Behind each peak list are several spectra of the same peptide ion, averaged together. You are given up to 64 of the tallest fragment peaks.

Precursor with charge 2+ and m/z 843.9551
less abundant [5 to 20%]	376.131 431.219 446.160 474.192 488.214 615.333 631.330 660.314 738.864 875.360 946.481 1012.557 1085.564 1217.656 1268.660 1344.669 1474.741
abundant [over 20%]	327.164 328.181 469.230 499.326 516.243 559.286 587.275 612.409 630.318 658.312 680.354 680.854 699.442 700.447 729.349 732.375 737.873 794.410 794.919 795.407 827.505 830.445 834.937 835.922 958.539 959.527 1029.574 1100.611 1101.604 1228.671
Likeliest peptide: VLDMGAAAMQSLRPVK
Posterior probability: 99%
Mods: none
Intensity explained: 74%
Protein match: Oil body-associated protein 2A (OBAP2A, B4FFK9)
Position in protein: 36-51
Fragment ions:
958.539 y8
328.181 b3
1029.574 y9
587.275 b6
834.937 prec-H2O^2
680.854 y13^2 13C
959.527 y8 13C
827.505 y7
1228.671 y12
499.326 y4
729.349 b8
794.919 y15^2 13C
1100.611 y10
680.354 y13^2
737.873 y14^2
630.318 a7
612.409 y5
795.407 y15^2 13C2
658.312 b7
794.410 y15^2
559.286 a6
699.442 y6
516.243 b5
1344.669 b13
631.330 a7 13C
1012.557 y9-NH3
1474.741 y14

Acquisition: The sample material stems from Zea mays. MS/MS fragmentation: CID.